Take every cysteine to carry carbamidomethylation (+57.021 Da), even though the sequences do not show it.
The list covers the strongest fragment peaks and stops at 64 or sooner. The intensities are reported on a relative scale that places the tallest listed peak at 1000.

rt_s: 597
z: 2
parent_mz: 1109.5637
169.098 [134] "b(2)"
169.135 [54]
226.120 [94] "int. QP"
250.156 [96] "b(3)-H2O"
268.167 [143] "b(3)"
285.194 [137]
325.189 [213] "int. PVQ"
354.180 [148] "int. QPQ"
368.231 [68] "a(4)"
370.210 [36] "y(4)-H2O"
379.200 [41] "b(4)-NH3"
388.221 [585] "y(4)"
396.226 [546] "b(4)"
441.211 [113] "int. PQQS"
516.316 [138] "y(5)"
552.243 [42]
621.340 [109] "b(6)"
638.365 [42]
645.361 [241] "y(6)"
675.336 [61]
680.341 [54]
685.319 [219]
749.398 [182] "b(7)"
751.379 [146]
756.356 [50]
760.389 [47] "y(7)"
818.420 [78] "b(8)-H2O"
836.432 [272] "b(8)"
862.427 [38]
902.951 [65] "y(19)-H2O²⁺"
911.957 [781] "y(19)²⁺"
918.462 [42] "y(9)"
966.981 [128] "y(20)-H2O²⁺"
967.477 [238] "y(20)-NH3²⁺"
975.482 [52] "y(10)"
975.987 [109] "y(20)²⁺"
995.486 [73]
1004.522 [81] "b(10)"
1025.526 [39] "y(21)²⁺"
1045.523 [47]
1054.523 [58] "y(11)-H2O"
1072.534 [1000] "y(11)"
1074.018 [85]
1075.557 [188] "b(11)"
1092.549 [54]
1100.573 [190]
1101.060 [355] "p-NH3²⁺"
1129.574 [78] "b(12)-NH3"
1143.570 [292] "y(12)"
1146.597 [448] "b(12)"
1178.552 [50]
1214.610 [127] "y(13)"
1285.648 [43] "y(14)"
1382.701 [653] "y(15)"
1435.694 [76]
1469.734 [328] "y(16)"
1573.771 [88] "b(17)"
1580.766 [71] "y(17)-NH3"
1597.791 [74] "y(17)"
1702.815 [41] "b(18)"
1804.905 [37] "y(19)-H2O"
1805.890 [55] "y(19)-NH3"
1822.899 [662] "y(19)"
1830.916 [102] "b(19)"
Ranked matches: {"APVQPQQSPAAAPGGTDEKPSGK": "very high, 99%"}
Molecular formula: C94H152N28O34; Calculated mass: 2217.1026 Da; Error: +4.6 ppm; Bond coverage: 16 of 22; Protein: 26S proteasome non-ATPase regulatory subunit 2 (PSMD2, Q13200); Residues: 9-31

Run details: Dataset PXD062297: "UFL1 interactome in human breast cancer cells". Sample: Homo sapiens. Conditions of this sample: strain: MDA-MB-231; material: cells; genotype: stable expression of Flag-UFL1; treatment: MG132; anti-Flag pull-down of Flag-UFL1; time: 6 h MG132; extract: anti-Flag immunoprecipitate, in-gel tryptic digest. Proteins were digested with trypsin. The spectra come from Q Exactive, and fragmentation was by HCD.